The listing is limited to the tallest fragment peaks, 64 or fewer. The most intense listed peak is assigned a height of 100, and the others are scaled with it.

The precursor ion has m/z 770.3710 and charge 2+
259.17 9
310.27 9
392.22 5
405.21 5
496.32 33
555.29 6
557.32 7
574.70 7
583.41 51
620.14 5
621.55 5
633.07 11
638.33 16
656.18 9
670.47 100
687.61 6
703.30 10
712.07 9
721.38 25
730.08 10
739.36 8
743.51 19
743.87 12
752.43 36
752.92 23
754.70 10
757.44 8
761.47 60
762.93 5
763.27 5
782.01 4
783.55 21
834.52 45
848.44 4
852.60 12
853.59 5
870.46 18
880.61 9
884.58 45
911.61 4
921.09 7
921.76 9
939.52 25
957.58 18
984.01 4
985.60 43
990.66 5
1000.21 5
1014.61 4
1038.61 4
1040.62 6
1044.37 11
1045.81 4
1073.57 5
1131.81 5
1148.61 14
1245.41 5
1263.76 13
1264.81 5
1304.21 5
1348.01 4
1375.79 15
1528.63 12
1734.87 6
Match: EFDYTTLSSWYK (99%)
Modifications: none
Protein match: Terpenoid cyclase domain-containing protein (dnl_46020, A0A975GID3)
Location: 146-157
Organism: Desulfonema limicola
Measured neutral mass: 1538.727 Da
Fragment annotation: {"y5": 670.47, "parent-H2O(2+)": 761.47, "y4": 583.41, "y7": 884.58, "y8": 985.60, "y3": 496.32, "b8-H2O": 939.52, "y6": 783.55, "b8": 957.58, "b7": 870.46, "b5-H2O": 638.33, "b11-H2O": 1375.79, "y9": 1148.61, "y10": 1263.76, "b7-H2O": 852.60, "y2": 310.27, "b2-H2O": 259.17, "b5": 656.18, "b6-H2O": 739.36, "b6": 757.44, "b4": 555.29, "y10 13C": 1264.81, "b7-H2O 13C": 853.59, "b3": 392.22}

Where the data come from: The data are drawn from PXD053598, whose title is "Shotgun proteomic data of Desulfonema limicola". The specimen is from Desulfonema limicola str. Jadebusen. Experimental condition: strain: Jadebusen; material: cells; extract: whole-cell urea/thiourea lysate, tryptic in-solution digest (shotgun). Proteins were proteolysed with trypsin. The instrument was Bruker Daltonics amaZon series. The fragment scans are low resolution (about ±0.5 m/z).